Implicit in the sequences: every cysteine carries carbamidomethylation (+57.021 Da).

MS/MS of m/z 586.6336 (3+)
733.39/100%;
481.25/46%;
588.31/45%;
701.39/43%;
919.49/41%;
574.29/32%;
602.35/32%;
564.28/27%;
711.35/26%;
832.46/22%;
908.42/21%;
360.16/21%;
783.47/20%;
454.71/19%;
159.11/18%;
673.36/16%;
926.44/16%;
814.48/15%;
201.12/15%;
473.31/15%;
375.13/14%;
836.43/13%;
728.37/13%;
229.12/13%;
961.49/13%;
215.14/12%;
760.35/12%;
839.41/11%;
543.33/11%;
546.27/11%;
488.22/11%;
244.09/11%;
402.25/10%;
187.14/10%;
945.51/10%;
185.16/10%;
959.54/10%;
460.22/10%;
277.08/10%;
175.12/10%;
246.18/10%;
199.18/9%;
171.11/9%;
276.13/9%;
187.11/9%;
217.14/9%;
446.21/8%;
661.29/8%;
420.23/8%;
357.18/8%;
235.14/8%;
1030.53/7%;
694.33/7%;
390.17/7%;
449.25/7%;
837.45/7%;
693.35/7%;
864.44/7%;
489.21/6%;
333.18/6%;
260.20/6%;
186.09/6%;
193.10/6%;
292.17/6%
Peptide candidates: {"KYQGSFQSVMENLVK": "99%"}
Modifications: none; Molecular formula: C78H124N20O24S; Monoisotopic mass: 1756.8818 Da; Share of listed intensity explained: 46%; Cleavages seen: 10 of 14; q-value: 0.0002; Protein: Uncharacterized protein aq_1791 (aq_1791, O67660); Protein positions: 13-27; Precursor neutral mass: 1756.879 Da; Stretches of unproven order: K1-Y2, G4-S5, N12-L13, V14-K15
Peak identities: y2 (246.18); y4 (473.31); y5 (602.35); y6 (733.39); y7 (832.46); y8 (919.49); b2 (292.17); b3 (420.23); b5 (564.28); b6 (711.35); b7 (839.41); b8 (926.44); y9-NH3 (1030.53); b4-NH3 (460.22); b5-H2O (546.27); b6-H2O (693.35); b6-NH3 (694.33); b8-H2O (908.42); b8-H2O(2+) (454.71); int ENL (357.18); int VME (360.16); int MEN (375.13); int QSVM (446.21); int MENL (488.22)
Looks chimeric with: M[Oxidation]EEVGVVYYVGDGVAR (3+), giving y1 (175.12); b2 (277.08); y4 (402.25); y6 (574.29); y7 (673.36); b7 (760.35); y8 (836.43)

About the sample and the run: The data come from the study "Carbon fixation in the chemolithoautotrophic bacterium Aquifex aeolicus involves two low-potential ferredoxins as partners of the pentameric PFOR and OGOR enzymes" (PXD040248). The sample analysed here came from Aquifex aeolicus. Proteins were subjected to digestion with trypsin. MS/MS on Q Exactive, fragmentation by HCD.